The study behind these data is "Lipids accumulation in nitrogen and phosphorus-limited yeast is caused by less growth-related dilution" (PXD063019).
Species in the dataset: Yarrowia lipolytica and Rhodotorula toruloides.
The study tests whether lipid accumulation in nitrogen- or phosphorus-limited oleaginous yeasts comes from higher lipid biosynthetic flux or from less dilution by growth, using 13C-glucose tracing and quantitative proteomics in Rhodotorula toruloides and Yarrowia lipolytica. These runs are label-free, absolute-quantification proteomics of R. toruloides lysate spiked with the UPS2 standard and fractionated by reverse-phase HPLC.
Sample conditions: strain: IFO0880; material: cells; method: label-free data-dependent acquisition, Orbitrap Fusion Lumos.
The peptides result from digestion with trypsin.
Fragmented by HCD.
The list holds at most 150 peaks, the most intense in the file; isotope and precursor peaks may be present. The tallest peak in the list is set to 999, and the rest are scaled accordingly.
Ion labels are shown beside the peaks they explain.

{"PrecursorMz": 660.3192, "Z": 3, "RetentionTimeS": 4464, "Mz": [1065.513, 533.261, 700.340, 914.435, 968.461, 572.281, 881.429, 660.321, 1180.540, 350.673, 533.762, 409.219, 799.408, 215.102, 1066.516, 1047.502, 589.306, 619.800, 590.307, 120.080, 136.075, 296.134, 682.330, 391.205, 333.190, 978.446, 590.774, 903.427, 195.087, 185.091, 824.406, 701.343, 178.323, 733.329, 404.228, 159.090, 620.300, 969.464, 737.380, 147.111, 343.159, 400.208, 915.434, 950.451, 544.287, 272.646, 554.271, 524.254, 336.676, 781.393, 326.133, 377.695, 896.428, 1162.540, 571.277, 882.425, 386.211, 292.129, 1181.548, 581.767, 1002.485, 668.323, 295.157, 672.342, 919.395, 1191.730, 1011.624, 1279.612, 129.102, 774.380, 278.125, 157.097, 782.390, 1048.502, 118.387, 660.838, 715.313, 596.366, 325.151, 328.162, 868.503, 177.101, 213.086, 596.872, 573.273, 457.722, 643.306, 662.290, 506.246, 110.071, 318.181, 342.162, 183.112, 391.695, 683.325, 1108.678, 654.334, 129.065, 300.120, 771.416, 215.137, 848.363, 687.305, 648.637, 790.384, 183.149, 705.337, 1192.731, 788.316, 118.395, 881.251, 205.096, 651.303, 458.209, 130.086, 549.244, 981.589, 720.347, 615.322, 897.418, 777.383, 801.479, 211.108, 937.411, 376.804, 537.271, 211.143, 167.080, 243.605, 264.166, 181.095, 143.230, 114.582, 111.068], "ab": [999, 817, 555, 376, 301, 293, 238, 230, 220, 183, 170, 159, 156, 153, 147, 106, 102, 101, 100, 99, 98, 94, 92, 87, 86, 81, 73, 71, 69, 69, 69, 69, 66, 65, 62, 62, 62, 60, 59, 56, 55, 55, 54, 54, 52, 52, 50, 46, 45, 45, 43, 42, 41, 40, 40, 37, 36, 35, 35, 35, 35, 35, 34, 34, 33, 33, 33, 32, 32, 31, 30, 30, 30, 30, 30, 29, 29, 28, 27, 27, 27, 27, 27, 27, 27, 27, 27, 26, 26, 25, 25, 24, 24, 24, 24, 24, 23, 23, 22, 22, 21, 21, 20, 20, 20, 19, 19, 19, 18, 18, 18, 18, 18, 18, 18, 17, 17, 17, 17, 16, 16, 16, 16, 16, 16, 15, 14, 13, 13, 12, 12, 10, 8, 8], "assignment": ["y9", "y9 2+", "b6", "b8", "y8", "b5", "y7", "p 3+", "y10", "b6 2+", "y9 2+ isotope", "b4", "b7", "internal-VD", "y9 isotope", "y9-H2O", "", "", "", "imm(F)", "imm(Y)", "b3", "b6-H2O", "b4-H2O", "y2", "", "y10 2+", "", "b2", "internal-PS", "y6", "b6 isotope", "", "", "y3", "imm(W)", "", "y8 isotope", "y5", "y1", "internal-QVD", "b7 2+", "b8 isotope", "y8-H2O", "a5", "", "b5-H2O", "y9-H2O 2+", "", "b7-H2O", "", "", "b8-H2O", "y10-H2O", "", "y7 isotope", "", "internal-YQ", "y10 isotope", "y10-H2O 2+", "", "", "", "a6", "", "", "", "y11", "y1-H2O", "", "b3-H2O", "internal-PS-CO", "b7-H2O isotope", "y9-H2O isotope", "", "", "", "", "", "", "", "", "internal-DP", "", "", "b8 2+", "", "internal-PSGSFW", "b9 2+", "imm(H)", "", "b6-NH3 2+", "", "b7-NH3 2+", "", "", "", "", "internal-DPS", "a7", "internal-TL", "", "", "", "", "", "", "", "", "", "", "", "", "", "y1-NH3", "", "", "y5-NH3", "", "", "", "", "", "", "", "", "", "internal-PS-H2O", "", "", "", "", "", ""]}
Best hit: GHTLYQVDPSGSFWAWK
ID confidence: firm
Modifications: none
Formula: C94H127N23O25
Calculated monoisotopic mass: 1977.9373 Da
Cleavages seen: 14 of 16
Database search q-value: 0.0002